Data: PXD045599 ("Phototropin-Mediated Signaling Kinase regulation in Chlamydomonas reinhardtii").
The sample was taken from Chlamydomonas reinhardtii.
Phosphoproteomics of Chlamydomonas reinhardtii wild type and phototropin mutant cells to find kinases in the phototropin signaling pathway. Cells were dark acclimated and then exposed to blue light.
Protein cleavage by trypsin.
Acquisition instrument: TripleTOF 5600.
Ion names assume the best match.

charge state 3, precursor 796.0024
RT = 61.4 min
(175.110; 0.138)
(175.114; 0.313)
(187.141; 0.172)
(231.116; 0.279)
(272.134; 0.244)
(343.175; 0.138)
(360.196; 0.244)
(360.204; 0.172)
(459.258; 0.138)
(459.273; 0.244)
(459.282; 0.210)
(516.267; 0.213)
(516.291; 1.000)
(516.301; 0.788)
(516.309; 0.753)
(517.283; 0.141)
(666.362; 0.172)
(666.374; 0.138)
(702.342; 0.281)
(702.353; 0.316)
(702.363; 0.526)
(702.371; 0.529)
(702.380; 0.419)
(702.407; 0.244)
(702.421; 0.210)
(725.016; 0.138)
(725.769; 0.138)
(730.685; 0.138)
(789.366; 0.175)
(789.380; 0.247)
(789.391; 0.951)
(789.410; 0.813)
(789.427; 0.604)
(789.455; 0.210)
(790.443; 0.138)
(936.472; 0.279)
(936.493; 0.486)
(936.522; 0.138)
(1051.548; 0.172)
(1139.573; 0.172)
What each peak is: 360.196 y3+ +ANR; 459.273 y4+ +V; 516.291 y5+ +G; 702.371 y6+ +W; 789.391 y7+ +S; 936.472 y8+ +F; 666.362 b6+; 272.134 y2-NH3+; 343.175 y3-NH3+; 187.141 a2+
Peptide: LTGKHETSS(ph)M(ox)S(ph)DFSWGVANR
Probability: 20%
Other candidates: LTGKHETS(ph)SM(ox)S(ph)DFSWGVANR, 20%; LTGKHET(ph)SSM(ox)S(ph)DFSWGVANR, 15%; LTGKHETS(ph)S(ph)M(ox)SDFSWGVANR, 10%
The fragments leave the site open.
Neutral mass: 2384.985 Da